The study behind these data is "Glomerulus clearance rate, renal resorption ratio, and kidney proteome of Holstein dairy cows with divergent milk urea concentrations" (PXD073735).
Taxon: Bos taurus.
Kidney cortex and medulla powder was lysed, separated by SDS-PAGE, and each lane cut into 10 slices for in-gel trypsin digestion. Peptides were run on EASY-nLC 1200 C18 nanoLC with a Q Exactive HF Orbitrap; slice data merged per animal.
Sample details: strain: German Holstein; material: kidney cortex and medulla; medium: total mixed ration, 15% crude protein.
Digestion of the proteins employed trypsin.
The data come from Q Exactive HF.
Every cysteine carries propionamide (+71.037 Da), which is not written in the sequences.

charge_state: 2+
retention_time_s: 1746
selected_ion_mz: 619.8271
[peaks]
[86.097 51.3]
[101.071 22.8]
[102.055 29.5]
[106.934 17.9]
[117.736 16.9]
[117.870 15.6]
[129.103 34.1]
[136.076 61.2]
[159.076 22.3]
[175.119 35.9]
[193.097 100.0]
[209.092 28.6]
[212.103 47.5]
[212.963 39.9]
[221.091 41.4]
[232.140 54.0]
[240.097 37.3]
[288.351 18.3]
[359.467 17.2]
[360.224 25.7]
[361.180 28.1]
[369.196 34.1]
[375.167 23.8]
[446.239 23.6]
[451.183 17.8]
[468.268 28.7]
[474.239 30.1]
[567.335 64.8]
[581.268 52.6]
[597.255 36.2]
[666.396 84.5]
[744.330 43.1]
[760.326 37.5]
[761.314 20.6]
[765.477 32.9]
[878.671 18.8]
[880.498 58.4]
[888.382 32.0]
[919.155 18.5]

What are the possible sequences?
ASAEDVVVVHGR, secure, 99%

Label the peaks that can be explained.
* 102.06 = imm E
* 159.08 = b2+
* 175.12 = y1+
* 212.10 = b3-H2O+
* 232.14 = y2+
* 369.20 = y3+
* 468.27 = y4+
* 567.34 = y5+
* 666.40 = y6+
* 765.48 = y7+
* 880.50 = y8+

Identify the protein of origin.
Acetyl-CoA acyltransferase 1 (ACAA1, Q3ZC41), residues 33 to 44.